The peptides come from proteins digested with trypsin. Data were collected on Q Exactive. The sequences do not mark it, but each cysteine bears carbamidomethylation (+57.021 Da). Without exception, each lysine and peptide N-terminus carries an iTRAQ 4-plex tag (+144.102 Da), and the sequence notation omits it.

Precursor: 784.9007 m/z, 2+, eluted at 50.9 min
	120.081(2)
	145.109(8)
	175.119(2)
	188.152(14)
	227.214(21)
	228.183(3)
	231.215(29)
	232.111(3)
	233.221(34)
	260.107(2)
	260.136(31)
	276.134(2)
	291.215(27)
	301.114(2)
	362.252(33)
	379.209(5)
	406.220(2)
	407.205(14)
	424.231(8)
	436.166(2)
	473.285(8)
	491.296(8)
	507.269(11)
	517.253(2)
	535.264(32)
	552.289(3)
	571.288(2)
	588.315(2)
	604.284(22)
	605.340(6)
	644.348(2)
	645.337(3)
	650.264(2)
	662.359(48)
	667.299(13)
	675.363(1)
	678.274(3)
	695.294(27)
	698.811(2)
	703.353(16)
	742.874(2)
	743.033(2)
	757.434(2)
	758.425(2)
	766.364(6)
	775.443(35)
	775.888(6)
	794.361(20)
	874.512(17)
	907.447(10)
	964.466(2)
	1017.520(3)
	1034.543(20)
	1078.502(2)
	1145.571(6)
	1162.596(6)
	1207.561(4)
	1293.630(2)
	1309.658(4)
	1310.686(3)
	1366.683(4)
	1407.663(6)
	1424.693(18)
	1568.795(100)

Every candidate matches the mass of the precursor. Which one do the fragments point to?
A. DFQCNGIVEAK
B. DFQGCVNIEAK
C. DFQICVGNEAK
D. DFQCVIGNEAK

Candidate D, DFQCVIGNEAK. Matches among the b and y ions: 13 for A, 11 for B, 15 for C and 19 for D.

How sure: 99%
Annotation:
120.081	F immonium
145.109	whole tag
232.111	int CV-CO
260.107	int CV
260.136	b1
276.134	int FQ
291.215	y1
301.114	int GNE
362.252	y2
379.209	a2
407.205	b2
436.166	int FQC
473.285	y3-H2O
491.296	y3
507.269	a3
517.253	b3-H2O
535.264	b3
588.315	y4-NH3
605.340	y4
644.348	y5-H2O
645.337	y5-NH3
662.359	y5
667.299	a4
678.274	b4-NH3
695.294	b4
757.434	y6-H2O
766.364	a5
775.443	y6
794.361	b5
874.512	y7
907.447	b6
964.466	b7
1017.520	y8-NH3
1034.543	y8
1078.502	b8
1145.571	y9-NH3
1162.596	y9
1207.561	b9
1309.658	y10
1568.795	precursor